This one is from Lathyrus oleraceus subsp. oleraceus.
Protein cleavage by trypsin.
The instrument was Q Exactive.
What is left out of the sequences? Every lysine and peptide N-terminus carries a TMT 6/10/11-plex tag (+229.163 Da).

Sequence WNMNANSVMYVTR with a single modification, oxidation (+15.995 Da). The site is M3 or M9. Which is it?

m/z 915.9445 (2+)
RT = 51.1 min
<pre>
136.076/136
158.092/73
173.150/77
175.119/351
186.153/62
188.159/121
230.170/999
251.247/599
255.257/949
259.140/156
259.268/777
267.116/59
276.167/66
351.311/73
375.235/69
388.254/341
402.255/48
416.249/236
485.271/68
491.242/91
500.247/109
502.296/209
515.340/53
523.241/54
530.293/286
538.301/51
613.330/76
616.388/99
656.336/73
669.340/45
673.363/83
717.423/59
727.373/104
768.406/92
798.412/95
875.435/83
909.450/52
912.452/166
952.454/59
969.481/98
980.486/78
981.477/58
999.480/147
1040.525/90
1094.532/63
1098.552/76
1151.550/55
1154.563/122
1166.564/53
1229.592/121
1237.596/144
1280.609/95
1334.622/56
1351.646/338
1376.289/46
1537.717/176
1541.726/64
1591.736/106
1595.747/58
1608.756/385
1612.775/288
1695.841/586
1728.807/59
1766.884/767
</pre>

With the modification at M3, the peptide reads WNM(+15.99)NANSVMYVTR. M3 accounts for y6 at 768.406, y8 at 969.481 and y10 at 1154.563, which M9 cannot do.

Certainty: 99%
Assigned peaks: 136.076 [Y immonium]; 158.092 [y1-NH3]; 175.119 [y1]; 230.170 [tag ion]; 259.140 [y2-NH3]; 276.167 [y2]; 375.235 [y3]; 388.254 [a1]; 416.249 [b1]; 502.296 [a2]; 530.293 [b2]; 538.301 [y4]; 613.330 [b3-CH4SO]; 669.340 [y5]; 727.373 [b4-CH4SO]; 768.406 [y6]; 798.412 [b5-CH4SO]; 912.452 [b6-CH4SO]; 952.454 [y8-NH3]; 969.481 [y8]; 999.480 [b7-CH4SO]; 1040.525 [y9]; 1098.552 [b8-CH4SO]; 1154.563 [y10]; 1229.592 [b9-CH4SO]; 1237.596 [y11-CH4SO]; 1351.646 [y12-CH4SO]; 1537.717 [b11-H2O]